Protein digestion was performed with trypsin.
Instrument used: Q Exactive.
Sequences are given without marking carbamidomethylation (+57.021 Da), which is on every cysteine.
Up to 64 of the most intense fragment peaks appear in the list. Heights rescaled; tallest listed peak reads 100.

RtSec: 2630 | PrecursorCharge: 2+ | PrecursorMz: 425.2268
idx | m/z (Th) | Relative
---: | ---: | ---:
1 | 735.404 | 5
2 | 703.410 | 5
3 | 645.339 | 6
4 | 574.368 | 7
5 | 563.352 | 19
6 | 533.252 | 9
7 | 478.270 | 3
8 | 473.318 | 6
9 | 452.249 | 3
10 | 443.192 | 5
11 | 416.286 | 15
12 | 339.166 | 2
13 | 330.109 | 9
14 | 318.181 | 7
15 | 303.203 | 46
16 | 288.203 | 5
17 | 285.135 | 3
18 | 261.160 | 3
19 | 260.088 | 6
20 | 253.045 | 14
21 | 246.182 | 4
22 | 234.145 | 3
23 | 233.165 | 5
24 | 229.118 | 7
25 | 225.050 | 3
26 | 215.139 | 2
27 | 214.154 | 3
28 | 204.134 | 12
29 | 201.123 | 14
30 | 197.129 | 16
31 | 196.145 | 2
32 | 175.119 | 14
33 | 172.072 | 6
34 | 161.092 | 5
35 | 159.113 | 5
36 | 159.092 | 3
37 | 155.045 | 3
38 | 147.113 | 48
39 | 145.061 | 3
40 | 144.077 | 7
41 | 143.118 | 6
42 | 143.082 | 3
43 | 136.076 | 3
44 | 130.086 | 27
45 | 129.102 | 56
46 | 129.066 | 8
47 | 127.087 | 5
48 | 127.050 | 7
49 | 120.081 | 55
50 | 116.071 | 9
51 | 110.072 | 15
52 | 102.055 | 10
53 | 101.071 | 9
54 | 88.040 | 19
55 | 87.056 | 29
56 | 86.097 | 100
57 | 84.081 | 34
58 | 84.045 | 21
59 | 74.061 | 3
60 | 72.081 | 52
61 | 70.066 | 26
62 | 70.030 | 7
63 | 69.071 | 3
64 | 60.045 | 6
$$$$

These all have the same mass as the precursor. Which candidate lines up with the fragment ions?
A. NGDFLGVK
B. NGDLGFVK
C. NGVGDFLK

Select A (NGDFLGVK). Matched b and y fragment ions: 7 for A, 5 for B and 4 for C.

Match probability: 99%
Interpreted peaks:
* 72.081 = imm(V)
* 84.081 = imm(K-17)
* 86.097 = imm(L/I)
* 87.056 = a1
* 88.040 = imm(D)
* 120.081 = imm(F)
* 129.102 = y1-18
* 130.086 = y1-17
* 144.077 = a2
* 147.113 = y1
* 155.045 = b2-17
* 172.072 = b2
* 233.165 = internal FL-28
* 246.182 = y2
* 261.160 = internal FL
* 303.203 = y3
* 318.181 = internal FLG
* 416.286 = y4
* 563.352 = y5
* 735.404 = y7